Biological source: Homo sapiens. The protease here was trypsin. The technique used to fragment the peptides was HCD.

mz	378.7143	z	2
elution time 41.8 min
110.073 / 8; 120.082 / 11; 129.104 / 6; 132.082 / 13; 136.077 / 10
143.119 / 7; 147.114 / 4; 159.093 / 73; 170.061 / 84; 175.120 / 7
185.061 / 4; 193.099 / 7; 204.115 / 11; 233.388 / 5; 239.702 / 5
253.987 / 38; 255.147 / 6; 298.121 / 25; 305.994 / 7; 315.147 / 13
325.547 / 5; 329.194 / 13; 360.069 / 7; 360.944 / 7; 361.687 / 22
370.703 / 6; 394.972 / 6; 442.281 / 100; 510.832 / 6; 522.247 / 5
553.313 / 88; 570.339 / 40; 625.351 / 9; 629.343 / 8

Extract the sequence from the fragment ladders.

For the precursor at m/z 378.7143 in charge state 2+, the neutral mass is 755.414 Da.

The y ions, taken from the C-terminus, build up from water plus a proton (19.018):
y1 175.120: +156.102 = R
y3 329.194: +154.074 = a gap that could be G + P
y4 442.281: +113.087 = L/I
y5 570.339: +128.058 = Q
Mass difference, last y ion to MH+: 186.08 = W

These singly charged ions give only part of the sequence: WQL{154.074}R. Read L as L or I.

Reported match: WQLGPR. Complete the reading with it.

The gap of 154.074 is GP, calculated 154.074.
Whole peptide: calculated 755.408 Da, measured 755.414.

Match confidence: good
Fragment matches:
159.093 Imm-W
175.120 y_1
255.147 y_2-NH3
298.121 b_2-NH3
315.147 b_2
329.194 y_3
442.281 y_4
553.313 y_5-NH3
570.339 y_5